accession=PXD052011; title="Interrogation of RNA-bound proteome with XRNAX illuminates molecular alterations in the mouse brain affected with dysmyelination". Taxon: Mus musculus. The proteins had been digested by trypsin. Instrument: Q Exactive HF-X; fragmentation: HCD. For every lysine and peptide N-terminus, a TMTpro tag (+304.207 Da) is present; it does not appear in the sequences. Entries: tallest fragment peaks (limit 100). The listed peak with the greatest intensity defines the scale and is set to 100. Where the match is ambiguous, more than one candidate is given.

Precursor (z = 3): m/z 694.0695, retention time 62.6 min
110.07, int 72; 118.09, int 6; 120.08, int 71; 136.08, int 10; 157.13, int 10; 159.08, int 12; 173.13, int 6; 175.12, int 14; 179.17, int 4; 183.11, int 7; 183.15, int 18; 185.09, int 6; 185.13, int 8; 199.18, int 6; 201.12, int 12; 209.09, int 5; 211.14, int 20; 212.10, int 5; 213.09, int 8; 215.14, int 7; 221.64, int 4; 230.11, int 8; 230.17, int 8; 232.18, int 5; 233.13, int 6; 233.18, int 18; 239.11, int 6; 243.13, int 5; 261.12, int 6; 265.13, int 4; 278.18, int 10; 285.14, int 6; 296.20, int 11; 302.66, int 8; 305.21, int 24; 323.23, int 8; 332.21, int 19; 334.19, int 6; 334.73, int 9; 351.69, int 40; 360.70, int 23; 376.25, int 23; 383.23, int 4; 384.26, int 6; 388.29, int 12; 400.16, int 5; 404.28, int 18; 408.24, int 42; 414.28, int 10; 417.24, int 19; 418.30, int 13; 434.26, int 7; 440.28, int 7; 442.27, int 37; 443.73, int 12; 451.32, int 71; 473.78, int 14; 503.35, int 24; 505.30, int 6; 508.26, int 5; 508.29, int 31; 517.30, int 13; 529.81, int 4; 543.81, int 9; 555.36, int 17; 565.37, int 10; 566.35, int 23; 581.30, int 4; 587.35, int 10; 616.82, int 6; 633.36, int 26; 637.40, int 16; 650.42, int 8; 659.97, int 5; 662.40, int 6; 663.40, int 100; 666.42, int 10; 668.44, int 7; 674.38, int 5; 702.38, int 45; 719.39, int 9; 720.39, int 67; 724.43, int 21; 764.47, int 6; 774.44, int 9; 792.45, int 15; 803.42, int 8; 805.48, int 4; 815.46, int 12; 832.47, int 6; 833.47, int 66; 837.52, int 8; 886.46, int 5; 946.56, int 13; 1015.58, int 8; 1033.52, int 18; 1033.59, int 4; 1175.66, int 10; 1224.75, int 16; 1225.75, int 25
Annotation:
SAA-H2O internal: 212.10
SAA internal: 230.11
whole tag: 305.21
y3++: 332.21
b1: 434.26
y1: 451.32
b2: 505.30
y2: 566.35
b3: 633.36
y3: 663.40
b4-H2O: 702.38
b4: 720.39
y4-H2O: 774.44
y4: 792.45
a5: 805.48
b5-H2O: 815.46
b5: 833.47
b6: 946.56
b7-H2O: 1015.58
b7: 1033.59
b9: 1175.66
First choice: EAQSLISAAIEPDK
Probability: 0.99
Elemental formula: C79[13C]14H156N18[15N]4O30
Monoisotopic mass: 2079.1709 Da
Error: +7.6 ppm
Share of listed intensity explained: 35%
Protein: Serine and arginine-rich splicing factor 11 (Srsf11, E9Q6E5)
Protein's organism: Mus musculus
Observed mass: 2079.187 Da
Residues the ladder does not order: none